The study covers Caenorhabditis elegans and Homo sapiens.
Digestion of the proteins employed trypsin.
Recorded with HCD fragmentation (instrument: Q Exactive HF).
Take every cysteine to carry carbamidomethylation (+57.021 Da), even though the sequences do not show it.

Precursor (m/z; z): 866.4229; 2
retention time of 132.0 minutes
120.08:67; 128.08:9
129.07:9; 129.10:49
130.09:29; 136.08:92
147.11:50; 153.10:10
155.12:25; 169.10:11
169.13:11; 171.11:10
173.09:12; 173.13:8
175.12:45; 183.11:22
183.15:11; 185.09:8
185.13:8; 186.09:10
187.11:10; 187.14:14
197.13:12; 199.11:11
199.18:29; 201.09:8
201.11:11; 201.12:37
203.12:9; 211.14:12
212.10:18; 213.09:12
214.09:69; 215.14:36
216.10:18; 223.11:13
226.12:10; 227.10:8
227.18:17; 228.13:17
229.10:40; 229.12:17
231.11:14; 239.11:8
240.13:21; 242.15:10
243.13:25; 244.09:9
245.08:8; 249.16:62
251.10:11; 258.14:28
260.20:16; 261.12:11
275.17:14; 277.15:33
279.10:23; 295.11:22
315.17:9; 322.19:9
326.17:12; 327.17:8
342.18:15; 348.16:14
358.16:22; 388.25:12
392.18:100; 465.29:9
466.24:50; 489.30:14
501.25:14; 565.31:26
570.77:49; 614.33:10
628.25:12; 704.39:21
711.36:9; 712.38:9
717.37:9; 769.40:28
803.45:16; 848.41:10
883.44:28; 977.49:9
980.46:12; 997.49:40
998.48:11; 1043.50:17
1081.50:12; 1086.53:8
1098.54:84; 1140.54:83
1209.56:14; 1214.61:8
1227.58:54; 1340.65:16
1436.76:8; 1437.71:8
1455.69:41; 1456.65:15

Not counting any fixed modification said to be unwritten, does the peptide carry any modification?
None.

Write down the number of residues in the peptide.
Residue count: 15.

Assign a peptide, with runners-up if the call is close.
LYDLETNNGFVGSFR 99%

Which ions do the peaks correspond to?
175.12	y1
322.19	y2
466.24	y4
565.31	y5
712.38	y6
769.40	y7
883.44	y8
997.49	y9
1098.54	y10
1227.58	y11
1340.65	y12
1455.69	y13
277.15	b2
392.18	b3
980.46	y9-NH3
1081.50	y10-NH3
1209.56	y11-H2O
249.16	a2
358.16	int DLE
120.08	imm. F
136.08	imm. Y

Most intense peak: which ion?
For m/z 392.18, the assignment is b3: the first 3 residues (LYD), charge 1+.

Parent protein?
Ras-related protein Rab (glo-1, G5EBF0, Caenorhabditis elegans), residues 142 to 156.

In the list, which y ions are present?
y1, y2, y4, y5, y6, y7, y8, y9, y10, y11, y12 and y13.

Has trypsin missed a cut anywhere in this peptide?
The peptide contains none.